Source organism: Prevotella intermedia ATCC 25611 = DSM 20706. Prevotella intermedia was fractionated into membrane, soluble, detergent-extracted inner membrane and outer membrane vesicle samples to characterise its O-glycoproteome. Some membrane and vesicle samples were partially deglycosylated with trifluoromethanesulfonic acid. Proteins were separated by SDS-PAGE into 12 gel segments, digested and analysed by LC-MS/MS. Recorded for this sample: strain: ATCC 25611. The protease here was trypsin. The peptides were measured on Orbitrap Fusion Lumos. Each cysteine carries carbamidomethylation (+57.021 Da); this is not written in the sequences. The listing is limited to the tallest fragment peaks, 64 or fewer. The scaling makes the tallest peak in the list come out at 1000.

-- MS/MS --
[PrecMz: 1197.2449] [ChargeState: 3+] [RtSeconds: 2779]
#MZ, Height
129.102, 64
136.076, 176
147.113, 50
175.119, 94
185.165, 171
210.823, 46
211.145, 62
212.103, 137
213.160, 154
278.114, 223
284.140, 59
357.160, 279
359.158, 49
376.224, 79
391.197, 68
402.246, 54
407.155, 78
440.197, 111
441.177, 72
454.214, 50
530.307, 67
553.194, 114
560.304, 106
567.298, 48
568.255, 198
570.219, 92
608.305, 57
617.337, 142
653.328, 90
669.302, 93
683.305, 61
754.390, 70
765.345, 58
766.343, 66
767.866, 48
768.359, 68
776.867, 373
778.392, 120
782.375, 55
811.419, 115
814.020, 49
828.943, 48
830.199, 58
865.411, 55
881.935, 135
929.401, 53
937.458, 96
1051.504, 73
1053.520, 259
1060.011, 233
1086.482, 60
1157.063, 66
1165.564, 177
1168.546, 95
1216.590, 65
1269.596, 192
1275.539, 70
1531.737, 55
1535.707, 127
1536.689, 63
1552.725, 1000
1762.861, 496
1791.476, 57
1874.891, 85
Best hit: VIYNYEITYTPNPMQPIPWTDNQGHSGAVQR
Reliability: secure, 99%
Modified residues: none; Elemental formula: C161H237N43O49S; Calculated monoisotopic mass: 3588.7096 Da; Backbone bonds with an ion: 17 of 30; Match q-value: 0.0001; Precursor neutral mass: 3588.713 Da; Order not fixed by the main ion series: V1-I2, N4-Y5, I7-T10, P11-N12, P13-Q15, P16-I17, P18-W19, N22-Q23, G27-A28, V29-Q30
Ions assigned:
1552.725  y14
1762.861  y16
776.867  y14^2+
357.160  PMQ internal
1053.520  y10
1060.011  y19^2+
278.114  YN internal
568.255  PNPMQ internal
1269.596  y12
1165.564  y21^2+
136.076  imm Y
185.165  a2
213.160  b2
617.337  y6
212.103  PN internal
881.935  y16^2+
1535.707  y14-17
811.419  y8
440.197  PNPM internal
937.458  y17-17^2+
1168.546  y11
175.119  y1
570.219  YNYE internal
653.328  b5
376.224  b3
407.155  NYE internal
1051.504  y19-17^2+
441.177  YNY internal
754.390  y7
391.197  IYN internal
768.359  y14-17^2+
530.307  y5
211.145  PI internal
284.140  PW internal
765.345  b6-17
782.375  b6
402.246  y3
454.214  PMQP internal
767.866  y14-18^2+
567.298  PMQPI internal